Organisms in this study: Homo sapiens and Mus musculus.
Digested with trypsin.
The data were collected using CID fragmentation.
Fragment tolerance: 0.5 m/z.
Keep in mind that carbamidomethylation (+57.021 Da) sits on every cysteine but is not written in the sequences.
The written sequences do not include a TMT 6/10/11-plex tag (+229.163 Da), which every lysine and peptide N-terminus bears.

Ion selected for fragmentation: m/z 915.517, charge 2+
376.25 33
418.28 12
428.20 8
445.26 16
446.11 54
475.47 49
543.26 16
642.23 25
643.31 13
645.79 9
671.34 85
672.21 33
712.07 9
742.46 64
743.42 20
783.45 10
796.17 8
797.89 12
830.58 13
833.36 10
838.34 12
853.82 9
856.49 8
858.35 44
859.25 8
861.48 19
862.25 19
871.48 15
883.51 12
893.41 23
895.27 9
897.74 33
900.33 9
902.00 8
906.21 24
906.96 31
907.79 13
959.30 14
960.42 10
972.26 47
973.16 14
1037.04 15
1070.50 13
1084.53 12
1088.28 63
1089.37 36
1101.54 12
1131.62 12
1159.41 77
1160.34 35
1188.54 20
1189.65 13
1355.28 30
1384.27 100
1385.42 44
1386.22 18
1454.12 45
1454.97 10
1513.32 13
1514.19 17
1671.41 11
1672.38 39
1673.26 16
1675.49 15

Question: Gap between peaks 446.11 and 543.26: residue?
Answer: A difference of 97.15 is observed; it matches proline (P), residue mass 97.05.

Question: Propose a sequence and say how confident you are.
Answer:
#1 SEPVSETEAPVVK, probability 99%

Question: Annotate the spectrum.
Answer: 376.25 y1, 418.28 a2, 428.20 b2-18, 446.11 b2, 475.47 y2, 543.26 b3, 642.23 b4, 643.31 b4+i, 671.34 y4, 672.21 y4+i, 742.46 y5, 743.42 y5+i, 858.35 b6, 859.25 b6+i, 871.48 y6, 906.21 p-18^2, 959.30 b7, 960.42 b7+i, 972.26 y7, 973.16 y7+i, 1070.50 b8-18, 1084.53 y8-17, 1088.28 b8, 1089.37 b8+i, 1101.54 y8, 1159.41 b9, 1160.34 b9+i, 1188.54 y9, 1189.65 y9+i

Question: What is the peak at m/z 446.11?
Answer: m/z: 446.11 | Ion: b2 | Description: the first 2 residues (SE), charge 1+

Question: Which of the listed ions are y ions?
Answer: y1, y2, y4, y5, y6, y7, y8 and y9.

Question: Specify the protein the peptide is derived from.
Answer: Pleckstrin homology domain containing, family A member 5 (Plekha5, E9Q6H8, Mus musculus), residues 994 to 1006.

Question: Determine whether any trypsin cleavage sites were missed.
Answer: No missed cleavages.